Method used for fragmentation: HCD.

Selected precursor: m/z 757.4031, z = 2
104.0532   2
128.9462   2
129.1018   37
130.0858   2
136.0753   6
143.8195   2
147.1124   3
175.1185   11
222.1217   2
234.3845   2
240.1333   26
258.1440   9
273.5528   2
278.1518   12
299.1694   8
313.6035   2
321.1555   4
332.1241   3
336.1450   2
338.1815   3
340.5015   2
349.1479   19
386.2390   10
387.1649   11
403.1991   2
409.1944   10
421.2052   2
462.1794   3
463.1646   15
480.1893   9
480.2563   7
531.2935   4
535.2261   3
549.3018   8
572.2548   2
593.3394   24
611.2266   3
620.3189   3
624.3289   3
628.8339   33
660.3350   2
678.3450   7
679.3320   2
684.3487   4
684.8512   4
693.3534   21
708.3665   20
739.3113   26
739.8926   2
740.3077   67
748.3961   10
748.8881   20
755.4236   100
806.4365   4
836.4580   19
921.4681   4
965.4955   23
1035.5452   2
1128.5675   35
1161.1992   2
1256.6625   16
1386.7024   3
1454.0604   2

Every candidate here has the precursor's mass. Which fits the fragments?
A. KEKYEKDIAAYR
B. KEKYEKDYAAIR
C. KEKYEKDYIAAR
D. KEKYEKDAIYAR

Option A.

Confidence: 99%
Matched peaks: 175.1185 = y1, 338.1815 = y2, 480.2563 = y4, 593.3394 = y5, 708.3665 = y6, 836.4580 = y7, 965.4955 = y8, 1128.5675 = y9, 1256.6625 = y10, 628.8339 = y10^2, 693.3534 = y11^2, 258.1440 = b2, 386.2390 = b3, 549.3018 = b4, 678.3450 = b5, 806.4365 = b6, 921.4681 = b7, 321.1555 = y2-NH3, 620.3189 = y10-NH3^2, 684.3487 = y11-H2O^2, 240.1333 = b2-H2O, 531.2935 = b4-H2O, 660.3350 = b5-H2O, 748.3961 = p-H2O^2, 748.8881 = p-NH3^2, 403.1991 = internal EKY-H2O, 421.2052 = internal EKY, 136.0753 = imm Y, 684.8512 = y11-H2O^2 13C